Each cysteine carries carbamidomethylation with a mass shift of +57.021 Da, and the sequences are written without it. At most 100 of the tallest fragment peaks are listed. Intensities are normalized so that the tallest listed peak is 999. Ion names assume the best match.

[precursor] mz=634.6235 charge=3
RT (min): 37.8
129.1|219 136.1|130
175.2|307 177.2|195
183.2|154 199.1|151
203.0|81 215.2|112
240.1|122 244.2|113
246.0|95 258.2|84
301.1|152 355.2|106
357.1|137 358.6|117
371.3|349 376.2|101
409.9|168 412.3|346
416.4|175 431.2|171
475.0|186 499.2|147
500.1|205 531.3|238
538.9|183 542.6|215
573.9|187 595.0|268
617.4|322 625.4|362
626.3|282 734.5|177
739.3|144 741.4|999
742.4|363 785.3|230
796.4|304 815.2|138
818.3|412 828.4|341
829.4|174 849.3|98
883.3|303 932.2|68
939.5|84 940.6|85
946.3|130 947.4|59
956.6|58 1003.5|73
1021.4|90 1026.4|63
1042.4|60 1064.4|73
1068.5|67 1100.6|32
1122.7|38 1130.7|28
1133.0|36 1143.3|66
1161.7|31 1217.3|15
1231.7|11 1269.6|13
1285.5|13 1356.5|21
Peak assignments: 175.2 y1, 416.4 y3, 531.3 y4, 741.4 y6, 371.3 y6^2+, 828.4 y7, 956.6 y8, 1269.6 y11, 301.1 b2, 818.3 b7, 409.9 b7^2+, 946.3 b8, 1161.7 b10, 939.5 y8-NH3, 136.1 imm. Y, 742.4 y6 M+1, 829.4 y7 M+1, 947.4 b8 M+1
Proposed peptide: YHDCGGQQQSPIDIQR
P(correct): 99%
Theoretical neutral mass: 1900.8486 Da
Mass error: +0.0 ppm
Share of listed intensity explained: 38%
Backbone bonds with an ion: 9 of 15
Organism: Danio rerio
Residues whose order the peaks leave open: Y1-H2, D3-G5, G6-Q7, P11-I12, I14-Q15

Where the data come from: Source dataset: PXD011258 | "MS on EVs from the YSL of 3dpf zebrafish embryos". The sample under study is from Danio rerio. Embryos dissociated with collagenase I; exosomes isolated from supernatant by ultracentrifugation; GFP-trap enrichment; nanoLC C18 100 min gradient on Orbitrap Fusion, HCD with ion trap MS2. Sample conditions: material: extracellular vesicles. The proteins underwent trypsin digestion. For these measurements the instrument was LTQ Orbitrap and fragmentation was done by HCD. MS2 resolution: low (0.5 m/z tolerance).